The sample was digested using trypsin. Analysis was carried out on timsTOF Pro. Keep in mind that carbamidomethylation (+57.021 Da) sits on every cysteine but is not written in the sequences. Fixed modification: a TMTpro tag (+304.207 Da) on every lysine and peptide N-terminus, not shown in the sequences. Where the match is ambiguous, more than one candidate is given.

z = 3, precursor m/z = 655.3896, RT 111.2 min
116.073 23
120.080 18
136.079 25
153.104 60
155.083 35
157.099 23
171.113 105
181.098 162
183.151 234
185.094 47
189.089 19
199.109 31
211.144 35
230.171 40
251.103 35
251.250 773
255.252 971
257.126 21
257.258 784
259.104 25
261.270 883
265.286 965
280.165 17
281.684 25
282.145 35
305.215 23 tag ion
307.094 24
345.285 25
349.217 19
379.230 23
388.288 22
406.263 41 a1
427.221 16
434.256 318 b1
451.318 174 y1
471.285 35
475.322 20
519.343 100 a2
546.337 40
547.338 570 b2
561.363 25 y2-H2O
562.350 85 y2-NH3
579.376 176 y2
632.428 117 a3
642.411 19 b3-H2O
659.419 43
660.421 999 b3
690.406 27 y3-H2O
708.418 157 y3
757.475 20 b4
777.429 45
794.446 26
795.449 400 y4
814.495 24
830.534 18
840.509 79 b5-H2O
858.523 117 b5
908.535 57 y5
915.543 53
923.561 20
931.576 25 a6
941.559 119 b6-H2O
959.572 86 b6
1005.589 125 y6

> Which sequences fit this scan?
EILPTTPISEQK (confidence 99%)

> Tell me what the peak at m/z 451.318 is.
m/z 451.318 is labelled y1, which refers to the last residue (K), charge 1+.

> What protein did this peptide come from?
Small ribosomal subunit protein uS3 (Rps3, A0A8C2QHB3), residues 254 to 265; it is shared, with other genes numbering 1.

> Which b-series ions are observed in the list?
b1, b2, b3, b4, b5 and b6.

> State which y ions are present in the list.
y1, y2, y3, y4, y5 and y6.